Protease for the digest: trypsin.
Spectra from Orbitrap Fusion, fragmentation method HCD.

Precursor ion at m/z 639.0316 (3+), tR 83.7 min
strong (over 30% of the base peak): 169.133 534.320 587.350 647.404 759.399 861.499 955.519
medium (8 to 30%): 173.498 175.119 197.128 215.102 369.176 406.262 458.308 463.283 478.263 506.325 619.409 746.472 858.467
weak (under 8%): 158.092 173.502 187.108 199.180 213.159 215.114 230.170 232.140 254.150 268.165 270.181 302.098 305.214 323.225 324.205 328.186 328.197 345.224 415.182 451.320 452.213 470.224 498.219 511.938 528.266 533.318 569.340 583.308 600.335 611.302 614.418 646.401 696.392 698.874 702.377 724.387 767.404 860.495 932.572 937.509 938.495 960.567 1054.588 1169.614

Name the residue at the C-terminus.
Arginine (R).

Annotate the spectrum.
175.119 → y1 +R
232.140 → y2 +G
345.224 → y3 +L
458.308 → y4 +L
587.350 → y5 +E
702.377 → y6 +D
759.399 → y7 +G
858.467 → y8 +V
955.519 → y9 +P
478.263 → y9 2+
1054.588 → y10 +V
1169.614 → y11 +D
406.262 → b1 +[+304.2071]-T
463.283 → b2 +G
534.320 → b3 +A
647.404 → b4 +I
746.472 → b5 +V
861.499 → b6 +D
960.567 → b7 +V
158.092 → y1-NH3
215.114 → y2-NH3
328.197 → y3-NH3
569.340 → y5-H2O
937.509 → y9-H2O
938.495 → y9-NH3
506.325 → a3
619.409 → a4
932.572 → a7
169.133 → int. VP-CO
187.108 → int. VD-CO
197.128 → int. VP
213.159 → int. IV
215.102 → int. VD
254.150 → int. PVG
302.098 → int. GDE
328.186 → int. IVD
369.176 → int. PVGD
415.182 → int. GDEL
498.219 → int. PVGDE
611.302 → int. PVGDEL
305.214 → tag ion

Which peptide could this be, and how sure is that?
1. [+304.2071]-TGAIVDVPVGDELLGR - near certain, 99%

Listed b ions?
b1, b2, b3, b4, b5, b6 and b7.